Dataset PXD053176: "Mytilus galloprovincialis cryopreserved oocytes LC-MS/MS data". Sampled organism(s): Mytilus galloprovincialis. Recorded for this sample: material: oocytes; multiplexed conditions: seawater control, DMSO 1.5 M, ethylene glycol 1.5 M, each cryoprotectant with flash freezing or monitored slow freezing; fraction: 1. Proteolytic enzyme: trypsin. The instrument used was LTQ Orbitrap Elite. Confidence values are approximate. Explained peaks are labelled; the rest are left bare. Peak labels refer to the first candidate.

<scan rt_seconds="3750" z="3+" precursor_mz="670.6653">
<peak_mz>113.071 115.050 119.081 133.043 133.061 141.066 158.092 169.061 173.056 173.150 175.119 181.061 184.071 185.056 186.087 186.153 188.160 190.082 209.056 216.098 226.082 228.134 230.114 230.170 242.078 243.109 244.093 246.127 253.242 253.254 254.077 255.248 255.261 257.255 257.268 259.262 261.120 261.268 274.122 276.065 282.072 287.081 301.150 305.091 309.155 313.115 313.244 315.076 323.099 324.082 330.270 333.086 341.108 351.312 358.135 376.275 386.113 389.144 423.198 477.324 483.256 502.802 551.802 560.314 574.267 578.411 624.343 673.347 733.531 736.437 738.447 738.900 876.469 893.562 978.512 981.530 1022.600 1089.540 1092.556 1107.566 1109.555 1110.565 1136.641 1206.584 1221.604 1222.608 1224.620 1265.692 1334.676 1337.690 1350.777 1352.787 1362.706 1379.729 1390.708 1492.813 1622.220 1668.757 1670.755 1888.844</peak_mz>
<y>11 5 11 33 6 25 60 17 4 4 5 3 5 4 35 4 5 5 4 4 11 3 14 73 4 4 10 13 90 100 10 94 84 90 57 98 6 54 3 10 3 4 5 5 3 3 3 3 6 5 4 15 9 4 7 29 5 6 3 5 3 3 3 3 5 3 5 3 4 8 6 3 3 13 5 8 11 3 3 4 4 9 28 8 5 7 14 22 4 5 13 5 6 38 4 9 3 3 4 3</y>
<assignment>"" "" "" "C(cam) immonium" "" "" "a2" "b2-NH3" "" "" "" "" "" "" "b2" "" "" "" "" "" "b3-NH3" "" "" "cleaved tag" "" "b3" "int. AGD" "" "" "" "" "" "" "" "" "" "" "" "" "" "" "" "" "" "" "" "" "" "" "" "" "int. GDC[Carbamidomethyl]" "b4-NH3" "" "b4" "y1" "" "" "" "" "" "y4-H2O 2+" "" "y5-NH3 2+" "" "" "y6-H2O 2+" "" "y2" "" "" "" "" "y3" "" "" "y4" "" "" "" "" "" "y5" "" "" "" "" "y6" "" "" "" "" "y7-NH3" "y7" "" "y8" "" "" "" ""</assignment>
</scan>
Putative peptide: NAGDC[Carbamidomethyl]LNENEC[Carbamidomethyl]K[TMT6plex]K[TMT6plex]
How sure: almost certain
Calculated monoisotopic mass: 2008.9712 Da | Mass error: +1.4 ppm | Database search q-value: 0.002 | Protein match: Leucine-rich repeat-containing protein 59 (MGAL_10B014309, A0A8B6ELV7) | Protein positions: 122-134 | Order not fixed by the main ion series: N1-A2